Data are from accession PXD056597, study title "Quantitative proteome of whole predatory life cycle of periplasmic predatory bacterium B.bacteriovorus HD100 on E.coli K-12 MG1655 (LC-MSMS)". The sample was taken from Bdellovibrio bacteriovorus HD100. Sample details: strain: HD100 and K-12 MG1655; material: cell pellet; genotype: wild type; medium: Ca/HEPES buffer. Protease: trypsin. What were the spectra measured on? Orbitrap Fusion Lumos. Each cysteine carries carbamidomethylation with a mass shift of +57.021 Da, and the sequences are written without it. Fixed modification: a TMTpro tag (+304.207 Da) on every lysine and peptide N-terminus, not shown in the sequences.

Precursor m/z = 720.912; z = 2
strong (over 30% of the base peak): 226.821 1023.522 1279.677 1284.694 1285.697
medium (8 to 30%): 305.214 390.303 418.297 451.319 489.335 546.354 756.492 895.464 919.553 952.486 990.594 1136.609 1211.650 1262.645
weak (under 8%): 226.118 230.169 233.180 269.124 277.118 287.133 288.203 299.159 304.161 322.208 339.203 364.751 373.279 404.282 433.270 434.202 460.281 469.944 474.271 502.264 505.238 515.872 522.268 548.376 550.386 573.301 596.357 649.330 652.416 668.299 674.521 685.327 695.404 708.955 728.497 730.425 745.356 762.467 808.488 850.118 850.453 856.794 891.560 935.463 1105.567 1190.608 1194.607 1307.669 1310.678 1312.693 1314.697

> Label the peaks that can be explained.
y2 (304.161), y4 (522.268), y5 (685.327), y7 (895.464), y8 (952.486), y9 (1023.522), b1 (418.297), b2 (489.335), b3 (546.354), b5 (756.492), b6 (919.553), b7 (990.594), y2-NH3 (287.133), y3-NH3 (434.202), y4-NH3 (505.238), y5-NH3 (668.299), y8-NH3 (935.463), a1 (390.303), a5 (728.497), a6 (891.560), AGP internal (226.118), AGPL internal (339.203), cleaved tag (305.214)

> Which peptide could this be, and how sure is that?
- IAGPLYAFER (high)

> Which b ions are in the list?
b1, b2, b3, b5, b6 and b7.